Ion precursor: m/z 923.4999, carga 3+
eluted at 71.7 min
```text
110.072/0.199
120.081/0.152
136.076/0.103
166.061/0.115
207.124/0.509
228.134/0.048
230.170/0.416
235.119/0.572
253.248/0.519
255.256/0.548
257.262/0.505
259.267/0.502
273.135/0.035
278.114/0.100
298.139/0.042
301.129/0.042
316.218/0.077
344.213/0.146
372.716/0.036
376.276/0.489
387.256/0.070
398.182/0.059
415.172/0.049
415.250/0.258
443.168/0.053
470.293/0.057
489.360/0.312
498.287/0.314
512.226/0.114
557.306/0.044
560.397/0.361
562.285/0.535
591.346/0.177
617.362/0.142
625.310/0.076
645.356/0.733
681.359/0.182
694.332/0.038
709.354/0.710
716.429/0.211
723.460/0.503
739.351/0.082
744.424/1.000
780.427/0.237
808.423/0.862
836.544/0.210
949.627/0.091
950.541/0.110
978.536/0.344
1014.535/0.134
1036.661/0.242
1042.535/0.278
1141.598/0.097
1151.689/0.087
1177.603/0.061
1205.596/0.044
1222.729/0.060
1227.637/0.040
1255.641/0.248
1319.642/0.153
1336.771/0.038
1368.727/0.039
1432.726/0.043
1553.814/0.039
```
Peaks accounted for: 376.276 = y1; 489.360 = y2; 560.397 = y3; 723.460 = y4; 836.544 = y5; 949.627 = y6; 1036.661 = y7; 1151.689 = y8; 1222.729 = y9; 1336.771 = y10; 344.213 = b1; 415.250 = b2; 562.285 = b3; 709.354 = b4; 808.423 = b5; 1042.535 = b7; 1205.596 = b8; 1319.642 = b9; 1432.726 = b10; 716.429 = y11-H2O 2+; 498.287 = b3-CH4SO; 645.356 = b4-CH4SO; 744.424 = b5-CH4SO; 978.536 = b7-CH4SO; 1141.598 = b8-CH4SO; 1255.641 = b9-CH4SO; 1368.727 = b10-CH4SO; 1553.814 = b12-CH4SO; 316.218 = a1; 387.256 = a2; 681.359 = a4; 780.427 = a5; 1014.535 = a7; 1177.603 = a8; 207.124 = internal PH-CO; 228.134 = internal NL; 235.119 = internal PH; 273.135 = internal HY-CO; 278.114 = internal YN; 301.129 = internal HY; 398.182 = internal PHY; 415.172 = internal HYN; 512.226 = internal PHYN; 625.310 = internal PHYNL; 739.351 = internal PHYNLN; 110.072 = Imm-H; 120.081 = Imm-F; 136.076 = Imm-Y; 230.170 = intact tag
Best match: [+229.1629]-NAM[+15.9949]FVPHYNLNAN[+0.9840]SIIYALK[+229.1629] (0.98)
PTMs: a TMT 6/10/11-plex tag on the N-terminus, oxidation on M3, deamidation on N13 and a TMT 6/10/11-plex tag on K20
Share of listed intensity explained: 80%
Bond coverage: 18 of 19
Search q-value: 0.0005
Residues the ladder does not order: P6-H7

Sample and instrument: The sample analysed here came from Lathyrus oleraceus subsp. oleraceus. Recorded for this sample: material: seed protein isolate. Digestion was done with trypsin. Data were collected on Q Exactive.